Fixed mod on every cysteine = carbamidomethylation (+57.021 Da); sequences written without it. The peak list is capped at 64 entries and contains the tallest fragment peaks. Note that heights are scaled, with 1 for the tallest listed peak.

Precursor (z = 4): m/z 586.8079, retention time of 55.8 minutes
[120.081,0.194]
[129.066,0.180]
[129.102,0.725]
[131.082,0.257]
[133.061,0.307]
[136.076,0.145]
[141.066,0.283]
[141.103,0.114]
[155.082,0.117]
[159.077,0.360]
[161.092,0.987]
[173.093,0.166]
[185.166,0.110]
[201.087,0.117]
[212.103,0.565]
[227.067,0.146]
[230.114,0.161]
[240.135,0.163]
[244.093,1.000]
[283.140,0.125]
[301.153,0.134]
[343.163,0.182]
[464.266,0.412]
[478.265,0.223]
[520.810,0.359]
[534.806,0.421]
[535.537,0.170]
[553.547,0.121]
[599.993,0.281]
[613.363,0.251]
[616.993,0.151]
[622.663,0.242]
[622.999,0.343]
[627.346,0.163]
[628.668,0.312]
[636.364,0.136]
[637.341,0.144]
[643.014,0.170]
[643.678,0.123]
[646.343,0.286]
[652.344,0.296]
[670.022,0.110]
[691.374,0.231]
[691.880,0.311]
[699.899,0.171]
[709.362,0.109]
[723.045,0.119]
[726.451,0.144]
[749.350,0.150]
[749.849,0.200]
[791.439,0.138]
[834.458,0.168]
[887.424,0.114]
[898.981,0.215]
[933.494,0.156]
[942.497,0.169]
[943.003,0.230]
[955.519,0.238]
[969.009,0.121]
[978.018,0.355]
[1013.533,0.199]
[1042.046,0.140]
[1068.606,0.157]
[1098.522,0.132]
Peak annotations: 161.092 y2+ +AA | 244.093 b2+ +DQ | 343.163 b3+ +V | 955.519 b9+ | 478.265 b9++ | 1068.606 b10+ +I | 534.806 b10++ | 627.346 b13++ +GGA | 691.374 b14++ +Q | 834.458 b17++ +KSA | 898.981 b18++ +E | 942.497 b19++ +S | 628.668 b19+++ | 978.018 b20++ +A | 652.344 b20+++ | 1013.533 b21++ +A | 1042.046 b22++ +G | 301.153 y4-H2O+ | 227.067 b2-NH3+ | 933.494 b19-H2O++ | 969.009 b20-H2O++ | 212.103 internal SAA-H2O | 230.114 internal SAA | 691.880 b14++ M+1 | 943.003 b19++ M+1
Best candidate: DQVKKAGEVIGGAQKSAESAAGTAA
Probability: 0.99
Mods: none
Calculated monoisotopic mass: 2343.2030 Da
Precursor mass error: -0.2 ppm
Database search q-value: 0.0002
Protein match: Perilipin-4-like isoform X1 (LOC113502218, A0A7E5WFK9)
Location: 44-68
Taxon: Trichoplusia ni
Measured neutral mass: 2343.202 Da
Stretches of unproven order: D1-Q2, K4-V9, G11-A13, K15-A17

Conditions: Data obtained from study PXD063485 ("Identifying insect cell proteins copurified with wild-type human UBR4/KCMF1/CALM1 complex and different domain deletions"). The sample derives from Trichoplusia ni. The peptides come from proteins digested with Asp-N. Tandem mass spectra were obtained on Orbitrap Exploris 480 by means of HCD fragmentation.